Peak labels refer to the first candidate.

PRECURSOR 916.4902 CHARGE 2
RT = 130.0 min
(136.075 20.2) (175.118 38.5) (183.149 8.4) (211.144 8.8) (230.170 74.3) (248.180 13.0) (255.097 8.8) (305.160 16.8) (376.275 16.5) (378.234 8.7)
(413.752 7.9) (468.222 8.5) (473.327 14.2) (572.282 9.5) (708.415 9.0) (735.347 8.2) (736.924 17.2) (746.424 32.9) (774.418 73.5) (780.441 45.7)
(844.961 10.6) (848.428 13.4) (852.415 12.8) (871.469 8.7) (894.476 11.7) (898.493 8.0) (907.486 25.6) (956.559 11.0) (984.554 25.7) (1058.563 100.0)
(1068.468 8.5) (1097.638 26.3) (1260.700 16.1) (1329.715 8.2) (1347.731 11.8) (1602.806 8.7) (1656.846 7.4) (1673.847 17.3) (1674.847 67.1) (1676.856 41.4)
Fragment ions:
175.118,y(1)+ +R
572.282,y(4)+ +SYF
735.347,y(5)+ +Y
848.428,y(6)+ +L
1058.563,y(8)+ +PI
708.415,y(9)++ +K[TMT6plex]
736.924,y(10)++ +G
780.441,y(11)++ +S
844.961,y(12)++ +E
774.418,b(5)+
871.469,b(6)+ +P
984.554,b(7)+ +I
1097.638,b(8)+ +L
1260.700,b(9)+ +Y
1347.731,b(10)+ +S
305.160,y(2)-NH3+
468.222,y(3)-NH3+
255.097,b(2)-H2O+
1329.715,b(10)-H2O+
746.424,a(5)+
956.559,a(7)+
907.486,parent-H2O++
183.149,internal PI-CO
211.144,internal PI
136.075,Imm-Y
230.170,intact tag
Hits:
- [Acetyl]-TESGK[TMT6plex]PILYSYFR (prob. 99%)
Theoretical neutral mass: 1830.9719 Da
Intensity explained: 72%
Cleavages seen: 11 of 12
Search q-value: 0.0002
Protein match: maleylacetoacetate isomerase (GSTZ1, A0ABI7ZNH4)
Protein positions: 2-14
Measured neutral mass: 1830.966 Da

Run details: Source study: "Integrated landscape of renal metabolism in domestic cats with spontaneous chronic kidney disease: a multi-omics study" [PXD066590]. Material from Felis catus was analysed. The proteins had been digested by trypsin. What were the spectra measured on? Orbitrap Fusion Lumos.